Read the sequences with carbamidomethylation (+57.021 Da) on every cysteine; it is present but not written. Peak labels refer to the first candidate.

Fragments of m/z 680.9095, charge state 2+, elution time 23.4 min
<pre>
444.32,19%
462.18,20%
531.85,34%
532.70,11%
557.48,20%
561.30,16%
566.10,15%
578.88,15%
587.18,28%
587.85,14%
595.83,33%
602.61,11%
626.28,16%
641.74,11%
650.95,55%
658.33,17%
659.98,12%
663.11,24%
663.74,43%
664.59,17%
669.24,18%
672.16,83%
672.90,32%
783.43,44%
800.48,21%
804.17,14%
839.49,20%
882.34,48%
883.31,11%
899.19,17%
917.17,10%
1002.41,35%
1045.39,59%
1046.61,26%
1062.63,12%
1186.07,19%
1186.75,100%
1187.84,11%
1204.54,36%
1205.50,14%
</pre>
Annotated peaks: {"444.32": "y3 +IRR", "557.48": "y4 +I", "800.48": "y6 +NE", "1062.63": "y8 +YV", "531.85": "y8(2+)", "595.83": "y9(2+) +K", "462.18": "b4", "561.30": "b5 +V", "1186.75": "b10", "658.33": "b6-NH3", "672.16": "precursor-H2O(2+)", "1187.84": "b10 isotope"}
Candidates: {"GIKYVNEIIRR": "99%"}
Modifications: none; Formula: C61H105N19O16; Theoretical neutral mass: 1359.7987 Da; Error: +4.2 ppm; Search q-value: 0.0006; Protein match: Large ribosomal subunit protein uL6 (rplF, A0A2T5IP81)

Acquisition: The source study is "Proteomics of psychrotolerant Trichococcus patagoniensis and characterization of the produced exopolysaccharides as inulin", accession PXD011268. Material from Trichococcus patagoniensis was analysed. The sample: strain: DSM 18806T; material: cells; treatment: growth at 0 °C; extract: French press lysate, in-gel tryptic digest; fraction: gel slice d. The protease here was trypsin. Peptides were fragmented with CID and the spectra were recorded on LTQ Orbitrap. Low-resolution MS/MS; allow 0.5 m/z on fragment masses.